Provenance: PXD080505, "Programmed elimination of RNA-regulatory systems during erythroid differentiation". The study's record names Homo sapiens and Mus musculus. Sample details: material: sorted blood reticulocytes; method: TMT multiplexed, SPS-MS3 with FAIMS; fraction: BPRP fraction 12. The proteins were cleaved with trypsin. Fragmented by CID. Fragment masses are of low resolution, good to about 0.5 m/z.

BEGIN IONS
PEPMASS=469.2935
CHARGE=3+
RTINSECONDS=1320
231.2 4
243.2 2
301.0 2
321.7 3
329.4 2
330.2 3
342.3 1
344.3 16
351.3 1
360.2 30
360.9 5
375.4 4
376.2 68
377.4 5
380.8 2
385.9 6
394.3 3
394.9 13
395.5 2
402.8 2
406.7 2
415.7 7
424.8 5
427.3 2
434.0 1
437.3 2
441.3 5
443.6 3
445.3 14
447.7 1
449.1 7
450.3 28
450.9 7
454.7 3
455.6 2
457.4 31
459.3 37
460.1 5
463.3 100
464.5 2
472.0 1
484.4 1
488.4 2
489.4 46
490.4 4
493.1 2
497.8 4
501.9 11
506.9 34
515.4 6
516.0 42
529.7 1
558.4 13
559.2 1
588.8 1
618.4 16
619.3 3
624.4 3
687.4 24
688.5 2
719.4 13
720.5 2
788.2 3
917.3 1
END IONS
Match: SK(tmt)IETEIK(tmt)
Certainty: toss-up
Close rivals: SK(tmt)IETELK(tmt) (toss-up)
These differ only by I and L, which have the same mass.
What each peak is under the best match:
y1	376.2
y2	489.4
y3	618.4
y4	719.4
y4^2	360.2
y5^2	424.8
b2	445.3
b3	558.4
b4	687.4
b4^2	344.3
b5^2	394.9
b6^2	459.3
b7^2	516.0
b2-H2O	427.3
b6-H2O^2	450.3
b7-H2O^2	506.9
parent-H2O^3	463.3
y1 13C	377.4
y2 13C	490.4
b3 13C	559.2
y3 13C	619.3
b4 13C	688.5
y4 13C	720.5